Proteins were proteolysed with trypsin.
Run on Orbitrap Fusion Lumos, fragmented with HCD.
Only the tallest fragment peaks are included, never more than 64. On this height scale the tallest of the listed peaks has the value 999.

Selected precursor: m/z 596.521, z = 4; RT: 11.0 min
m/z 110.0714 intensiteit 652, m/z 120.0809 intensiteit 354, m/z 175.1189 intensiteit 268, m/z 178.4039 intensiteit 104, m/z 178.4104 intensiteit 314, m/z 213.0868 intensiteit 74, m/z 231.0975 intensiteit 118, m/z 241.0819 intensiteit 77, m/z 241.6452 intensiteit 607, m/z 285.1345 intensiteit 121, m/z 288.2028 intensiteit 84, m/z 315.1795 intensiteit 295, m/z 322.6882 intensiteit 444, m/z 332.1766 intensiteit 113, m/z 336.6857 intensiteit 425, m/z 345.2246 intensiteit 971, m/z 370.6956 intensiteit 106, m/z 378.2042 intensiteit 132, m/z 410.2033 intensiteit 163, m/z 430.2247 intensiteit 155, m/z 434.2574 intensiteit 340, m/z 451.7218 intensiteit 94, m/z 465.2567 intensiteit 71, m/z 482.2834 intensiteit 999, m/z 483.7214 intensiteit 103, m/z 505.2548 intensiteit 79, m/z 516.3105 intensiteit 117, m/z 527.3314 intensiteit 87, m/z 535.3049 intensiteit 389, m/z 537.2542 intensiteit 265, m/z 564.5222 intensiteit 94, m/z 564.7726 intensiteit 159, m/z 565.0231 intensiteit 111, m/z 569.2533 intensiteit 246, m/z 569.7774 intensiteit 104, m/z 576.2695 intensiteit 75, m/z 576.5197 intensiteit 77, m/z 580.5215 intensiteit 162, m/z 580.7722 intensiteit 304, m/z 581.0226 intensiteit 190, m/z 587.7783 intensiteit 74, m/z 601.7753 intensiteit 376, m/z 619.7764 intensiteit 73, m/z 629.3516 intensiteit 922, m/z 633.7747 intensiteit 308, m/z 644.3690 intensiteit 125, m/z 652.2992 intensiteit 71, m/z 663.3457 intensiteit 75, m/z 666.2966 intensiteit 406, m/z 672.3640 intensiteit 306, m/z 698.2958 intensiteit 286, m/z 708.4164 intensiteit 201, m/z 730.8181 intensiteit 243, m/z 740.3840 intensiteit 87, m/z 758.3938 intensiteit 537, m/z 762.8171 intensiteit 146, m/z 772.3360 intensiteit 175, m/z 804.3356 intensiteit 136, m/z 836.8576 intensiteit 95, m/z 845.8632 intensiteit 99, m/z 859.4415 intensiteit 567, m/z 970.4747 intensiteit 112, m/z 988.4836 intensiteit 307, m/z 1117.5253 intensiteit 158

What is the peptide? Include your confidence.
(+304.21)-ETHM(+15.99)M(+15.99)GNEEETEFHGLR (0.99)

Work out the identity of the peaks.
H immonium (110.0714) | F immonium (120.0809) | y1 (175.1189) | int ET-18 (213.0868) | int ET (231.0975) | y4^2 (241.6452) | int FH (285.1345) | y2 (288.2028) | y5^2 (315.1795) | b3^2 (336.6857) | y3 (345.2246) | y6-18^2 (370.6956) | b4^2 (410.2033) | y7^2 (430.2247) | b1 (434.2574) | y4-17 (465.2567) | y4 (482.2834) | b5^2 (483.7214) | b2 (535.3049) | b7^2 (569.2533) | prec-64^4 (580.5215) | prec-64^4+i (580.7722) | prec-64^4+2i (581.0226) | y5 (629.3516) | b8^2 (633.7747) | a3 (644.3690) | b3 (672.3640) | b9^2 (698.2958) | y6-18 (740.3840) | y6 (758.3938) | b10^2 (762.8171) | b11-18^2 (804.3356) | y7 (859.4415) | y8-18 (970.4747) | y8 (988.4836) | y9 (1117.5253)